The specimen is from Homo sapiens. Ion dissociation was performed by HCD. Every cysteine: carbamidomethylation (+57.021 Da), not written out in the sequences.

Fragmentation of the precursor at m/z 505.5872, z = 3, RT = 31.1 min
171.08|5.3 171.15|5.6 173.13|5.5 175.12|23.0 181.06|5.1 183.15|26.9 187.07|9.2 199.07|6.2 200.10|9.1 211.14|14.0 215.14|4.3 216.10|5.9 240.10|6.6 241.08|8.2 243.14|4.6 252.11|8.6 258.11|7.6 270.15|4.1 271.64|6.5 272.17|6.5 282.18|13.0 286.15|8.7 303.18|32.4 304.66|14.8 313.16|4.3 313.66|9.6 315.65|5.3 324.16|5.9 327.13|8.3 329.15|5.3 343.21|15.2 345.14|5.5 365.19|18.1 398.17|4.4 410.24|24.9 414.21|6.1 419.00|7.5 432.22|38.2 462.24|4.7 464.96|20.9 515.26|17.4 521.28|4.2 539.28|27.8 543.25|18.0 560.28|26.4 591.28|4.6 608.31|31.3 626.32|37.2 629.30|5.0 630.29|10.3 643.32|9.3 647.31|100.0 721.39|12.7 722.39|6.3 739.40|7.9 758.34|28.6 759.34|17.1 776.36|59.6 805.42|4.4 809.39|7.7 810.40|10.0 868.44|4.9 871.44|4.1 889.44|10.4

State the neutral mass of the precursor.
1513.740 Da [(m/z − 1.00728) × 3].

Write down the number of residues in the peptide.
Residue count: 13.

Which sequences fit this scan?
PIAQESLESQEQR (99%)

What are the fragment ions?
* 175.12 = y_1
* 303.18 = y_2
* 432.22 = y_3
* 560.28 = y_4
* 647.31 = y_5
* 324.16 = y_5^2
* 776.36 = y_6
* 889.44 = y_7
* 211.14 = b_2
* 282.18 = b_3
* 410.24 = b_4
* 539.28 = b_5
* 626.32 = b_6
* 739.40 = b_7
* 868.44 = b_8
* 286.15 = y_2-NH3
* 414.21 = y_3-H2O
* 543.25 = y_4-NH3
* 271.64 = y_4-H2O^2
* 629.30 = y_5-H2O
* 630.29 = y_5-NH3
* 315.65 = y_5-NH3^2
* 758.34 = y_6-H2O
* 871.44 = y_7-H2O
* 521.28 = b_5-H2O
* 608.31 = b_6-H2O
* 721.39 = b_7-H2O
* 183.15 = a_2
* 200.10 = int. AQ
* 215.14 = int. LE-CO
* 216.10 = int. SQ
* 240.10 = int. QE-H2O
* 243.14 = int. LE
* 258.11 = int. QE
* 327.13 = int. QES-H2O
* 329.15 = int. AQE
* 345.14 = int. QES

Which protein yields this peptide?
Gem-associated protein 7 (GEMIN7, Q9H840), residues 45 to 57.

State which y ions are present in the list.
y1, y2, y3, y4, y5, y6 and y7.